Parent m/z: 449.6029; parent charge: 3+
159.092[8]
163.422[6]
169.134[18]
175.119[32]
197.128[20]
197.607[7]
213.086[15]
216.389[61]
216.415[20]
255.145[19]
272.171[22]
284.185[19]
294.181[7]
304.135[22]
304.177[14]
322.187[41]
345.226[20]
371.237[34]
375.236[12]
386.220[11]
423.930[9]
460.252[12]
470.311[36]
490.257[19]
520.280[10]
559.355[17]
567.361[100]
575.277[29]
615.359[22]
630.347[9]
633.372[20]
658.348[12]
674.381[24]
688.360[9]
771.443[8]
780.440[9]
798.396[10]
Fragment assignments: y1 +R (175.119), y2 +P (272.171), y3 +V (371.237), y4 +V (470.311), y5 +P (567.361), y5++ (284.185), b3 +ALH (322.187), b6 +PTI (633.372), b7 +F (780.440), y2-NH3 (255.145), b3-H2O (304.177), b6-H2O (615.359), int(PV-CO) (169.134), int(PV) (197.128)
Peptide candidates:
#1 ALHPTIFPVVPR: 99%
PTMs: none
Monoisotopic mass: 1345.7870 Da
Precursor error: -0.1 ppm
Explained intensity: 53%
Protein match: Long-chain-fatty-acid--CoA ligase (ACSL6, A0A3Q1NEA4)
Species: Bos taurus
Observed mass: 1345.787 Da
Residues whose order the peaks leave open: A1-H3, P4-I6

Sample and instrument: Taxon: Bos taurus. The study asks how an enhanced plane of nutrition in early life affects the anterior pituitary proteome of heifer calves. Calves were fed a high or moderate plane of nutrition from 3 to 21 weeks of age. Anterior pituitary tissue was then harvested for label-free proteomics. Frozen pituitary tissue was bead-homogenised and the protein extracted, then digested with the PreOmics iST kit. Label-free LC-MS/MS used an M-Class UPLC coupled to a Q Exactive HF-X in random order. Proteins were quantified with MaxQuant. Experimental condition: material: anterior pituitary; treatment: high plane of nutrition; time: 21 weeks of age. The enzyme used for digestion was trypsin. Fragmentation: HCD.